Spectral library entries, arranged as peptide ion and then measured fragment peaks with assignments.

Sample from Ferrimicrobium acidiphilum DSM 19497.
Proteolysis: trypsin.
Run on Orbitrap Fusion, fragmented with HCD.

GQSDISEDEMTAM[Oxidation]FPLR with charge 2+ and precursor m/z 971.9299
[173.408,0.06]
[175.120,0.05] = y1
[186.087,0.14] = b2
[273.119,0.08] = b3
[273.331,0.05]
[315.874,0.05]
[316.149,0.07] = SDI internal
[385.257,0.31] = y3
[388.147,0.13] = b4
[437.598,0.05]
[473.237,0.10] = a5
[501.232,0.16] = b5
[532.328,0.20] = y4
[679.360,0.08] = y5
[686.434,0.06]
[699.281,0.05]
[727.306,0.06]
[750.401,0.14] = y6
[851.448,0.17] = y7
[962.919,0.07] = precursor-H2O²⁺
[963.433,0.08]
[982.491,0.19] = y8
[1111.532,0.23] = y9
[1125.465,0.07]
[1226.561,0.29] = y10
[1355.601,0.30] = y11
[1378.642,0.20] = y12-CH4SO
[1424.620,0.09] = y12-H2O
[1442.633,1.00] = y12
[1555.721,0.16] = y13
[1556.746,0.08]
[1671.691,0.06]
[1757.775,0.14] = y15
[1758.809,0.08]
Reliability: 99%